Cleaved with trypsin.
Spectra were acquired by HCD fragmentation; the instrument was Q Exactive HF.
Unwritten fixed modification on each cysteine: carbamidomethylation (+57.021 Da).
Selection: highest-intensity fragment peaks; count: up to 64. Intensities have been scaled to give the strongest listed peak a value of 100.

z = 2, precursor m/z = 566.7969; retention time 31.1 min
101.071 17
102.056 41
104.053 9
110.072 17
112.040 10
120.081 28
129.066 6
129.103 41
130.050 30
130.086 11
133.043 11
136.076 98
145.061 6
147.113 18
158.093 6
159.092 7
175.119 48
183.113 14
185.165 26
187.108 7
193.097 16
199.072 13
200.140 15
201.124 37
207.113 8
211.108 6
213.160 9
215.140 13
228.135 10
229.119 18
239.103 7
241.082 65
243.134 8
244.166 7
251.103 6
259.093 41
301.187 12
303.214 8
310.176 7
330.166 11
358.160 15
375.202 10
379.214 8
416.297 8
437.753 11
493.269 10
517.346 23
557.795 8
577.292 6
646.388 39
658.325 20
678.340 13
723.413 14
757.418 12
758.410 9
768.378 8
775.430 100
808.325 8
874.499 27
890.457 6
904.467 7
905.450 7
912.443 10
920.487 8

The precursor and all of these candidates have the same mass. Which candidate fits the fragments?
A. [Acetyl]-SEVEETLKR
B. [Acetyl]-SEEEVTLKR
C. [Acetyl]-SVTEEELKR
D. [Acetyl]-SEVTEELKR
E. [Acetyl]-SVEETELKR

Answer: A, [Acetyl]-SEVEETLKR. Ion matches (b and y): 11 for A, 8 for B, 7 for C, 9 for D and 9 for E.

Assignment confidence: 0.99
Identified fragments: 175.119: y1 +R; 303.214: y2 +K; 416.297: y3 +L; 517.346: y4 +T; 646.388: y5 +E; 775.430: y6 +E; 874.499: y7 +V; 437.753: y7++; 130.050: b1 +[Acetyl]-S; 259.093: b2 +E; 358.160: b3 +V; 158.093: y1-NH3; 757.418: y6-H2O; 758.410: y6-NH3; 379.214: y6-H2O++; 493.269: y8-H2O++; 241.082: b2-H2O; 102.056: a1; 330.166: a3; 557.795: parent-H2O++; 201.124: internal EV-CO; 211.108: internal EV-H2O; 215.140: internal TL; 229.119: internal EV